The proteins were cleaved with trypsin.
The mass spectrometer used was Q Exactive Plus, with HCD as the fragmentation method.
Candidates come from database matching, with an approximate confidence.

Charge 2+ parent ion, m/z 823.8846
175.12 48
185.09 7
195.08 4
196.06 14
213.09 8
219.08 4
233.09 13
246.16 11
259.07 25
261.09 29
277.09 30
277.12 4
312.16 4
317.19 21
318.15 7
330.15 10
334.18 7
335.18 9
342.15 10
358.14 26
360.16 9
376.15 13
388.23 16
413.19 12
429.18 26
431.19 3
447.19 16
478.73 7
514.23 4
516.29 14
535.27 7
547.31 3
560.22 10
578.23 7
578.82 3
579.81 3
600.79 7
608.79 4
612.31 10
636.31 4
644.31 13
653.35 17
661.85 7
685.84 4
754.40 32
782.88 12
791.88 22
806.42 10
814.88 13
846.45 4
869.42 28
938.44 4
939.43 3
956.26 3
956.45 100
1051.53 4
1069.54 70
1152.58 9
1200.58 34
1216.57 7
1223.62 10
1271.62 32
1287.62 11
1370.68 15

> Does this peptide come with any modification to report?
Yes. Reportable: oxidation on M2.

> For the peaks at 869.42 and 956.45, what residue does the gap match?
Difference 87.03, in line with serine (S) (residue mass 87.03).

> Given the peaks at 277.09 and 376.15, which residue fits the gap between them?
The residue matching the gap of 99.06 is valine (V), residue mass 99.07.

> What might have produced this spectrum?
EM[Oxidation]VAMLSDTHQAAAR, probability 99%

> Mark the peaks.
956.45 = y9, 1069.54 = y10, 175.12 = y1, 1200.58 = y11, 1271.62 = y12, 754.40 = y7, 277.09 = b2, 869.42 = y8, 429.18 = b4-H2O, 358.14 = b3-H2O, 259.07 = b2-H2O, 791.88 = precursor-CH4SO++, 317.19 = y3, 653.35 = y6, 388.23 = y4, 447.19 = b4, 1370.68 = y13, 516.29 = y5, 814.88 = precursor-H2O++, 376.15 = b3, 246.16 = y2, 560.22 = b5-H2O, 213.09 = b2-CH4SO, 600.79 = y11++, 578.23 = b5, 478.73 = y9++, 318.15 = int M[Oxidation]VA, 535.27 = y10++, 685.84 = y13++, 636.31 = y12++, 514.23 = b5-CH4SO, 938.44 = y9-H2O, 312.16 = b3-CH4SO, 1051.53 = y10-H2O, 939.43 = y9-NH3

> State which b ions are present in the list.
b2, b3, b4 and b5.

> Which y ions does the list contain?
y1, y2, y3, y4, y5, y6, y7, y8, y9, y10, y11, y12 and y13.